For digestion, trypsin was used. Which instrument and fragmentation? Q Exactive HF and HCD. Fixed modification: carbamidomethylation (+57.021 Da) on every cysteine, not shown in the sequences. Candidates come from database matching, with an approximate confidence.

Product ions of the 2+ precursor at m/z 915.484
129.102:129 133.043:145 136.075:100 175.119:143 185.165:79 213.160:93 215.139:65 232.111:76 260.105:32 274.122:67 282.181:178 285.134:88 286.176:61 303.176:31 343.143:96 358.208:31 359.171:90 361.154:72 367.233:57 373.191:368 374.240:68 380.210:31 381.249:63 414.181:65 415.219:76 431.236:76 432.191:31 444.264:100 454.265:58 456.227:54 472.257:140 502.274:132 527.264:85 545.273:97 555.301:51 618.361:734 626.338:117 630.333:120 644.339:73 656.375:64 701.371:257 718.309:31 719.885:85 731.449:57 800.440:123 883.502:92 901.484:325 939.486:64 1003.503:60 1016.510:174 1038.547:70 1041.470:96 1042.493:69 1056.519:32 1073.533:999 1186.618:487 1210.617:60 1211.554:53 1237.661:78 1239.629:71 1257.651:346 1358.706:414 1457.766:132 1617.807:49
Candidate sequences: {"VLCVTALGESVAQAQQR": "almost certain"}
Molecular formula: C76H132N24O26S
Backbone bonds with an ion: 14 of 16
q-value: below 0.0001
Order taken from the database: V1-L2, E9-S10
Marked peaks:
175.119 y1
303.176 y2
431.236 y3
502.274 y4
630.333 y5
701.371 y6
800.440 y7
1016.510 y9
1073.533 y10
1186.618 y11
1257.651 y12
1358.706 y13
1457.766 y14
1617.807 y15
213.160 b2
373.191 b3
472.257 b4
644.339 b6
1056.519 y10-NH3
1239.629 y12-H2O
555.301 b5-H2O
626.338 b6-H2O
185.165 a2
444.264 a4
232.111 CV-CO internal
260.105 CV internal
274.122 LC internal
286.176 TAL internal
343.143 CVT-H2O internal
361.154 CVT internal
432.191 CVTA internal
133.043 immonium C(cam)